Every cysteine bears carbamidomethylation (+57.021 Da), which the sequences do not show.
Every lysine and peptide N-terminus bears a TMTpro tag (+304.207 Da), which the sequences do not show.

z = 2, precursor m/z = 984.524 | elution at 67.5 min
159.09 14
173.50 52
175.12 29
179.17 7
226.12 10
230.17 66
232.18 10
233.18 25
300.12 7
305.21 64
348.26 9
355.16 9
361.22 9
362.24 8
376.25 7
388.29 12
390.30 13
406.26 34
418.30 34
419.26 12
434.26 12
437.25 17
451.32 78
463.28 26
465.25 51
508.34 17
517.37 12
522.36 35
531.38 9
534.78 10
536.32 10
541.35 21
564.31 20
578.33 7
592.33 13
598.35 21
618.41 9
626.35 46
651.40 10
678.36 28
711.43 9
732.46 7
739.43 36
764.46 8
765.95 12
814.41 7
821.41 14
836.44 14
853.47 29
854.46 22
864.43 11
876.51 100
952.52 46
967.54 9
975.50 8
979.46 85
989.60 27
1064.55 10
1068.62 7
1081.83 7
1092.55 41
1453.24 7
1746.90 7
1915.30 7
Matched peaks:
y1 +K	451.32
y2 +A	522.36
y3 +E	651.40
y5 +PQ	876.51
y6 +L	989.60
b1 +C	465.25
b2 +V	564.31
b3 +N	678.36
b4 +W	864.43
b5 +D	979.46
b6 +L	1092.55
a1	437.25
a2	536.32
a4	836.44
a6	1064.55
int PQE	355.16
immonium W	159.09
intact tag	305.21
Interpretation: CVNWDLPQEAK (99%)
Mods: only the fixed ones
Calculated monoisotopic mass: 1967.0432 Da
Matched intensity: 44%
Bonds covered: 9 of 10

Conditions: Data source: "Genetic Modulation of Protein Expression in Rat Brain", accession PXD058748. The biological source of the sample is Rattus norvegicus. The protein sample was treated with trypsin for digestion. Instrument used: Orbitrap Fusion. Fragmentation used: HCD.